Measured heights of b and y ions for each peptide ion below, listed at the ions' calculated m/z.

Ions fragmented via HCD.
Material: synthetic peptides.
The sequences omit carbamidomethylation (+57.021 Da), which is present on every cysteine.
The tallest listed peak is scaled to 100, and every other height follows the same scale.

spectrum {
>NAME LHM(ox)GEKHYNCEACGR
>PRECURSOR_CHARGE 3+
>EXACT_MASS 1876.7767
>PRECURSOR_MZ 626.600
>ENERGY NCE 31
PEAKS
- 251.150 (100) = b2
- 814.324 (96) = y13 2+
- 740.806 (36) = y12 2+
- 866.324 (33) = y7
- 1029.388 (26) = y8
- 752.281 (22) = y6
- 583.727 (17) = y9 2+
- 592.251 (16) = y5
- 463.208 (14) = y4
- 647.774 (14) = y10 2+
- 398.186 (11) = b3
- 515.197 (8) = y8 2+
- 1166.447 (8) = y9
- 506.737 (7) = b8 2+
- 392.171 (5) = y3
- 232.140 (4) = y2
- 425.205 (4) = b7 2+
}

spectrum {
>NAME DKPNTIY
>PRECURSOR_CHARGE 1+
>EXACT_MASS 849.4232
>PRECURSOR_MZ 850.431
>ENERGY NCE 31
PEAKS
- 607.309 (100) = y5
- 669.357 (36) = b6
- 556.273 (24) = b5
- 244.129 (12) = b2
- 455.225 (10) = b4
}

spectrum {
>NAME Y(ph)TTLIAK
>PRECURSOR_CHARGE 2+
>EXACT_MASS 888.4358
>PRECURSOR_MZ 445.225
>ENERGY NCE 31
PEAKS
- 218.150 (100) = y2
- 545.366 (62) = y5
- 331.234 (48) = y3
- 147.113 (47) = y1
- 646.413 (25) = y6
- 444.318 (22) = y4
- 446.132 (22) = b3
- 345.085 (16) = b2
- 559.216 (2) = b4
- 743.338 (1) = b6
}

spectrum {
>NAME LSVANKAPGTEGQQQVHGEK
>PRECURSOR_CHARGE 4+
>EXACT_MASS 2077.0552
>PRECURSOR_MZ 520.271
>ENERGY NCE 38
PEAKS
- 470.236 (100) = y4
- 333.177 (75) = y3
- 201.123 (57) = b2
- 697.837 (53) = y13 2+
- 147.113 (51) = y1
- 569.304 (40) = y5
- 825.421 (32) = y7
- 1010.501 (29) = y9
- 697.363 (26) = y6
- 1394.666 (16) = y13
- 276.155 (14) = y2
- 733.355 (14) = y14 2+
- 505.754 (10) = y9 2+
- 649.310 (10) = y12 2+
- 1139.544 (9) = y10
- 1297.613 (9) = y12
- 797.403 (5) = y15 2+
- 285.156 (4) = y5 2+
- 300.192 (4) = b3
- 854.424 (4) = y16 2+
- 953.480 (4) = y8
- 235.622 (2) = y4 2+
}

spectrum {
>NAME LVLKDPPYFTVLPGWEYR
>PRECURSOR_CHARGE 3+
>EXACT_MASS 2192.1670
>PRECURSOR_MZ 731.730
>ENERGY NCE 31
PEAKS
- 807.378 (100) = y6
- 920.462 (20) = y7
- 404.193 (17) = y6 2+
- 213.160 (16) = b2
- 926.535 (15) = b8
- 710.326 (10) = y5
- 338.182 (7) = y2
- 587.829 (7) = b10 2+
- 1019.531 (7) = y8
- 537.305 (6) = b9 2+
- 1174.651 (6) = b10
- 569.366 (5) = b5
- 1073.603 (5) = b9
- 1120.579 (5) = y9
- 382.239 (4) = b7 2+
- 653.304 (4) = y4
- 175.119 (3) = y1
- 460.735 (3) = y7 2+
- 666.419 (3) = b6
- 326.244 (2) = b3
- 463.771 (2) = b8 2+
- 812.912 (2) = y13 2+
- 1273.719 (2) = b11
- 454.339 (1) = b4
- 467.225 (1) = y3
- 1386.803 (1) = b12
}

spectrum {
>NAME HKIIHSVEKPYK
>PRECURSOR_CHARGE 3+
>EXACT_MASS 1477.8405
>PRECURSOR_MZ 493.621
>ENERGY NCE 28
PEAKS
- 315.198 (100) = b5 2+
- 850.467 (53) = y7
- 671.398 (47) = y11 2+
- 358.714 (37) = b6 2+
- 607.351 (33) = y10 2+
- 666.875 (33) = b11 2+
- 664.366 (22) = y5
- 763.435 (22) = y6
- 407.229 (21) = y3
- 425.737 (18) = y7 2+
- 147.113 (17) = y1
- 408.248 (16) = b7 2+
- 266.161 (14) = b2
- 492.329 (13) = b4
- 629.388 (13) = b5
- 472.769 (11) = b8 2+
- 536.817 (11) = b9 2+
- 535.324 (8) = y4
- 379.245 (6) = b3
- 550.809 (6) = y9 2+
- 585.343 (4) = b10 2+
- 310.176 (3) = y2
- 944.531 (3) = b8
- 987.526 (3) = y8
- 1072.626 (3) = b9
}

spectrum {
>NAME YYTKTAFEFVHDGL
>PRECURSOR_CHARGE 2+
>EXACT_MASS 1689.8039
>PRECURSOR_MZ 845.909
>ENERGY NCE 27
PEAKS
- 441.209 (100) = y4
- 1135.542 (82) = y10
- 751.851 (60) = b12 2+
- 682.846 (48) = y12 2+
- 327.134 (43) = b2
- 1034.494 (41) = y9
- 1250.609 (36) = b10
- 963.457 (33) = y8
- 1364.684 (31) = y12
- 657.324 (29) = b5
- 694.338 (29) = b11 2+
- 687.346 (26) = y6
- 428.182 (25) = b3
- 632.322 (25) = y11 2+
- 540.278 (23) = y5
- 1263.637 (23) = y11
- 816.389 (22) = y7
- 780.362 (21) = b13 2+
- 1004.472 (19) = b8
- 764.378 (18) = y13 2+
- 728.361 (16) = b6
- 875.430 (12) = b7
- 1151.541 (12) = b9
- 556.277 (10) = b4
}

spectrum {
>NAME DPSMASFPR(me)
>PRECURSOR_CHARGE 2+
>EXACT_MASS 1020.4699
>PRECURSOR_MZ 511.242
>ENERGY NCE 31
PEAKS
- 591.325 (100) = y5
- 809.397 (63) = y7
- 520.288 (54) = y4
- 722.365 (45) = y6
- 300.119 (37) = b3
- 213.087 (19) = b2
- 453.729 (14) = y8 2+
- 286.187 (12) = y2
- 433.256 (12) = y3
- 189.135 (8) = y1
- 431.159 (4) = b4
}

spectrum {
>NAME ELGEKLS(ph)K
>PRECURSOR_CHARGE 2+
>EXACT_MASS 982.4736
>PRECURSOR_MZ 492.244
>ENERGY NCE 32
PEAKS
- 741.354 (100) = y6
- 243.134 (85) = b2
- 147.113 (38) = y1
- 300.155 (16) = b3
- 670.377 (10) = b6
- 555.290 (9) = y4
- 314.111 (8) = y2
- 429.198 (4) = b4
- 854.438 (4) = y7
}

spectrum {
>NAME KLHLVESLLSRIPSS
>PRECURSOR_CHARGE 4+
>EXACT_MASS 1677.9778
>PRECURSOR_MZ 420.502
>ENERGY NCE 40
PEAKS
- 106.050 (100) = y1
- 646.352 (54) = y6
- 379.245 (38) = b3
- 492.329 (36) = b4
- 404.240 (23) = b7 2+
- 290.135 (22) = y3
- 807.472 (22) = b7
- 242.186 (18) = b2
- 638.890 (15) = b11 2+
- 591.398 (14) = b5
- 296.202 (13) = b5 2+
- 360.724 (13) = b6 2+
- 559.320 (13) = y5
- 193.082 (10) = y2
- 426.263 (10) = b11 3+
- 720.440 (10) = b6
- 759.436 (7) = y7
- 246.668 (5) = b4 2+
- 460.782 (5) = b8 2+
- 127.087 (2) = b3 3+
- 190.126 (2) = b3 2+
}

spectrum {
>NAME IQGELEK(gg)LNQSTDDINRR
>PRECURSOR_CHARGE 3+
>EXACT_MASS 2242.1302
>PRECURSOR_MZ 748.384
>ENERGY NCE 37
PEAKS
- 1001.501 (100) = y16 2+
- 787.406 (42) = y12 2+
- 175.119 (39) = y1
- 666.337 (36) = y11 2+
- 908.469 (36) = y14 2+
- 851.927 (35) = y13 2+
- 558.347 (28) = y4
- 673.374 (27) = y5
- 609.795 (25) = y10 2+
- 242.150 (23) = b2
- 337.191 (14) = y5 2+
- 972.990 (14) = y15 2+
- 279.677 (12) = y4 2+
- 1065.530 (11) = y17 2+
- 299.171 (10) = b3
- 843.402 (10) = b14 2+
- 488.744 (6) = y8 2+
- 899.945 (6) = b15 2+
- 788.401 (5) = y6
- 552.773 (4) = y9 2+
- 331.220 (3) = y2
- 976.481 (3) = y8
- 445.263 (2) = y3
- 670.341 (2) = b6
- 728.376 (2) = b12 2+
- 889.449 (2) = y7
- 1104.539 (2) = y9
- 1218.582 (2) = y10
- 394.704 (1) = y6 2+
}

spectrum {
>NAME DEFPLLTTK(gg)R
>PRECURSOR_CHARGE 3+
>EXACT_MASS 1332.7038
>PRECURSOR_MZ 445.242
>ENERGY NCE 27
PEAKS
- 619.352 (100) = y4
- 471.790 (71) = y7 2+
- 245.077 (64) = b2
- 732.436 (63) = y5
- 545.324 (45) = y8 2+
- 518.305 (40) = y3
- 845.520 (23) = y6
- 489.198 (19) = b4
- 392.145 (14) = b3
- 310.180 (11) = y4 2+
- 417.257 (11) = y2
- 602.282 (11) = b5
- 175.119 (8) = y1
- 942.573 (4) = y7
- 366.722 (3) = y5 2+
- 259.656 (2) = y3 2+
- 423.264 (2) = y6 2+
}